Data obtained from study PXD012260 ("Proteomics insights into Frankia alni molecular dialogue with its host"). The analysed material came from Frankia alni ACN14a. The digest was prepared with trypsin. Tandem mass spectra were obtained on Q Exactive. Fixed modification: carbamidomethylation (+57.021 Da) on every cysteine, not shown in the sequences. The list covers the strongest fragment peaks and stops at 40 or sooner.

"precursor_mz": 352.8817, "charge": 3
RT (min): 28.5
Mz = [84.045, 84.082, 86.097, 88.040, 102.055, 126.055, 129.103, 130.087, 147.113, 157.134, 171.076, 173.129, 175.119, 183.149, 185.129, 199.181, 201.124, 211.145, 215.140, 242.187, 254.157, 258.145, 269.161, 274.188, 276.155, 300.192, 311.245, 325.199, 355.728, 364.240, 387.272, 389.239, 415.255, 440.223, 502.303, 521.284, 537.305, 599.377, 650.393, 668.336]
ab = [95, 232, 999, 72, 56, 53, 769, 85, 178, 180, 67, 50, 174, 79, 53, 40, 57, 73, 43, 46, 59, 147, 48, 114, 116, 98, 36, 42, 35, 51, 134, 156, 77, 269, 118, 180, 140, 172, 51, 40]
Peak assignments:
- 147.113: y1 +K
- 276.155: y2 +E
- 389.239: y3 +L
- 599.377: y5 +PL
- 300.192: y5++
- 364.240: y6++ +K
- 129.103: y1-H2O
- 130.087: y1-NH3
- 258.145: y2-H2O
- 355.728: y6-NH3++
- 537.305: b5-H2O
- 650.393: b6-H2O
- 102.055: a1
- 173.129: internal-SL-CO
- 183.149: internal-PL-CO
- 201.124: internal-SL
- 211.145: internal-PL
- 242.187: internal-LK
- 84.045: immonium E-H2O
- 84.082: immonium K-NH3
- 86.097: immonium L/I
Candidate sequences:
- ESLKPLLEK - 99%
PTMs: none; Chemical formula: C48H85N11O15; Share of listed intensity explained: 67%; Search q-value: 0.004; Neutral mass: 1055.623 Da; Residues the ladder does not order: E1-L3, P5-L6
Looks chimeric with: RPADLDLVR, 3+, precursor 352.20. Ions: y1 175.119, y2 274.188, b3 325.199, y3 387.272, b4 440.223, b6 668.336